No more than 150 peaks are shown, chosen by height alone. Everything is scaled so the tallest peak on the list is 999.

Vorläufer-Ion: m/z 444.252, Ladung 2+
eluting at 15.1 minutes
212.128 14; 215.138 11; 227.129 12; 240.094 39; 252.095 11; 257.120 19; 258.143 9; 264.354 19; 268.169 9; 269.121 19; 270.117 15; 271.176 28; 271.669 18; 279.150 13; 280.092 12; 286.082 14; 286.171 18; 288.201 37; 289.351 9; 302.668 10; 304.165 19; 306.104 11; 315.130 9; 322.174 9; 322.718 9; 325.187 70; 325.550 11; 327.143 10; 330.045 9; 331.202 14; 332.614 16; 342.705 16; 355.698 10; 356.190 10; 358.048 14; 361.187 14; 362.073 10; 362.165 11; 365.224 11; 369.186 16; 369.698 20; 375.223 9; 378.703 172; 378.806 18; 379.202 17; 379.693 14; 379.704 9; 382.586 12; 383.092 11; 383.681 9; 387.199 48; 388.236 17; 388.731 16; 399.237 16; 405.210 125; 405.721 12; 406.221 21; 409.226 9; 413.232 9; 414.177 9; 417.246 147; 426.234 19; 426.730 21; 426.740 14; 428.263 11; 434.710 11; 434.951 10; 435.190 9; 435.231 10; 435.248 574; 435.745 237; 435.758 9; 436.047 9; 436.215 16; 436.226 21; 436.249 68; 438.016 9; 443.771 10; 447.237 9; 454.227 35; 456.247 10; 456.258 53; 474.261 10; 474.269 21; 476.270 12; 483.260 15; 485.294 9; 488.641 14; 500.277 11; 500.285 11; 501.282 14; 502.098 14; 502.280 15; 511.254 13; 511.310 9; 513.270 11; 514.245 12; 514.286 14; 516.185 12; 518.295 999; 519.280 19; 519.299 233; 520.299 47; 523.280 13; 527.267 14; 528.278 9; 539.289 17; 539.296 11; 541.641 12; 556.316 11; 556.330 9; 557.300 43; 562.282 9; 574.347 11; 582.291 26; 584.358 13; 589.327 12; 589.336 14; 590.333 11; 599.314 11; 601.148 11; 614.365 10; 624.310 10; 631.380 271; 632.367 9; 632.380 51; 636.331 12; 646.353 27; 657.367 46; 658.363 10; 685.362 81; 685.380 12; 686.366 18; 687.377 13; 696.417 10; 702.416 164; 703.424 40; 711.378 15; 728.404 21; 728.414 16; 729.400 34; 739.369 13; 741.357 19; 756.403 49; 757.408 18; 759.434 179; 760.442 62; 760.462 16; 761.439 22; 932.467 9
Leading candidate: QGAITERL (99%)
Chemical formula: C37H66N12O13; Intensity explained: 66%; Bond coverage: 7 of 7; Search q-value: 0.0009; Source protein: Receptor expression-enhancing protein 3 (Reep3, Q99KK1); Residues: 141-148; Protein's organism: Mus musculus; Stretches of unproven order: none
Peak assignments:
y4	518.295
precursor-H2O^2+	435.248
y5	631.380
precursor-H2O^2+ iso1	435.745
y4 iso1	519.299
y7	759.434
b7^2+	378.703
y6	702.416
y3	417.246
y7 iso1	760.442
y5 iso1	632.380
b7	756.403
internal-TER	387.199
y4 iso2	520.299
y6 iso1	703.424
b3-NH3	240.094
y2	288.201
b5-NH3	454.227
y2-NH3	271.176
b6-H2O	582.291
y7 iso2	761.439
a7	728.404
b7-H2O^2+	369.698
b3	257.120
b7 iso1	757.408
b7^2+ iso1	379.202
internal-TER-H2O	369.186
y3-H2O	399.237
y6-H2O^2+	342.705
b7-NH3	739.369
y6-NH3	685.380
internal-IT	215.138
y4-H2O	500.285
b7^2+ iso2	379.704

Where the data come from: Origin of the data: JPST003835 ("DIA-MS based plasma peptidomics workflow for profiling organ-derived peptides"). The sample analysed here came from Mus musculus. Sample conditions: material: plasma; extract: endogenous peptide extract. A protease was not used on the sample before the peptides were measured. Tandem mass spectra were obtained on timsTOF HT.